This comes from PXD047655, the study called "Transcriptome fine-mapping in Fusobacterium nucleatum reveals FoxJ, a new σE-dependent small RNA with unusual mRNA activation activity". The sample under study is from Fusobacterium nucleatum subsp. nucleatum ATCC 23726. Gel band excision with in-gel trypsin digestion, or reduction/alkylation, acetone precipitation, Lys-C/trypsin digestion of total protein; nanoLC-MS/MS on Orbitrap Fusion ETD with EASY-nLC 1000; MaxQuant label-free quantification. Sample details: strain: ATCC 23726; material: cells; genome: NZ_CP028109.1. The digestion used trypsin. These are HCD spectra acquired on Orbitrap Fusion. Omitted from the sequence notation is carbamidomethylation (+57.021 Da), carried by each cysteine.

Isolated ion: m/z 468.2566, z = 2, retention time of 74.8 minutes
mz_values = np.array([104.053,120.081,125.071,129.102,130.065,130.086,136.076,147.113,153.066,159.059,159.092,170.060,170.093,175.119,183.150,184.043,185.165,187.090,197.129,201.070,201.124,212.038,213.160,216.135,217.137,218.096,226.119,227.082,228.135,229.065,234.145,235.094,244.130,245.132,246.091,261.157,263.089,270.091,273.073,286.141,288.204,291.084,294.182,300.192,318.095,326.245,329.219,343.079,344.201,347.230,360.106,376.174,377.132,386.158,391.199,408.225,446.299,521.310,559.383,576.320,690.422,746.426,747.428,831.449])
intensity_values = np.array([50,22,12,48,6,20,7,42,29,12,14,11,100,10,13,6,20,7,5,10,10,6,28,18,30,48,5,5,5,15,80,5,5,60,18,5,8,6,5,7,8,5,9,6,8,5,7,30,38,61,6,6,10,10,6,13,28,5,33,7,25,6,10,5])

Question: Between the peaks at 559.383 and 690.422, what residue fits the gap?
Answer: The two peaks differ by 131.039; this matches methionine (M), residue mass 131.040.

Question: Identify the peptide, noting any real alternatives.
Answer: NMMLVLSK
Probability: 99%

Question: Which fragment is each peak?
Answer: {"104.05": "immonium M", "129.10": "y1-H2O", "130.09": "y1-NH3", "147.11": "y1", "216.14": "y2-H2O", "218.10": "a2", "229.07": "b2-NH3", "234.15": "y2", "246.09": "b2", "300.19": "internal VLS", "326.25": "internal LVL", "329.22": "y3-H2O", "344.20": "internal MLV", "347.23": "y3", "360.11": "b3-NH3", "376.17": "internal MML", "377.13": "b3", "446.30": "y4", "559.38": "y5", "690.42": "y6"}